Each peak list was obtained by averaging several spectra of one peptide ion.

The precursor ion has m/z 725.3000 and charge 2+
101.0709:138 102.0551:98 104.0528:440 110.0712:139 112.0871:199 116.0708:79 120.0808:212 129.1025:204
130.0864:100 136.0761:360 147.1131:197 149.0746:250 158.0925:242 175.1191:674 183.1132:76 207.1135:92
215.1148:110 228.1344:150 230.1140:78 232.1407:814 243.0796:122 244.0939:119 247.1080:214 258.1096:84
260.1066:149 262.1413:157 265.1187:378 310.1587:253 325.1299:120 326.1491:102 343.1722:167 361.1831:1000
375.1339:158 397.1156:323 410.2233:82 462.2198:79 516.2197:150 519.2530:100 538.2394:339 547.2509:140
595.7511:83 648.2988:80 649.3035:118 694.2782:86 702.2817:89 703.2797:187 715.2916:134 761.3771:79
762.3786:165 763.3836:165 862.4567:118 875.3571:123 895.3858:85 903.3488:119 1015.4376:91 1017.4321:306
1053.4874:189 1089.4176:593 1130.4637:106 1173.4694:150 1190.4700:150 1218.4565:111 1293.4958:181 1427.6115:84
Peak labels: y1 +R at 175.1191; y2 +G at 232.1407; y3 +E at 361.1831; y5 +AD at 547.2509; y9 at 1053.4874; y10 2+ +D[Cation:Na] at 595.7511; b2 +MQ at 260.1066; b3 +D[Cation:Na] at 397.1156; b7 at 903.3488; b9 +AD at 1089.4176; b10 +E at 1218.4565; y1-NH3 at 158.0925; y2-NH3 at 215.1148; y3-H2O at 343.1722; y10-NH3 at 1173.4694; b2-NH3 at 243.0796; a7 at 875.3571; a10 at 1190.4700; internal-YT-H2O at 247.1080; internal-YT at 265.1187; immonium Q at 101.0709; immonium E at 102.0551; immonium M at 104.0528; immonium R-NH3 at 112.0871; immonium Y at 136.0761
ID: MQDYTLEADEGR with a sodium ion in place of a proton (+21.982 Da); the site is not settled
Est. probability: 0.99
Protein: Succinate dehydrogenase iron-sulfur subunit (sdhB, P07014); Species: Escherichia coli

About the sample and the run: Sample source (organism): Escherichia coli. Fragmentation by HCD.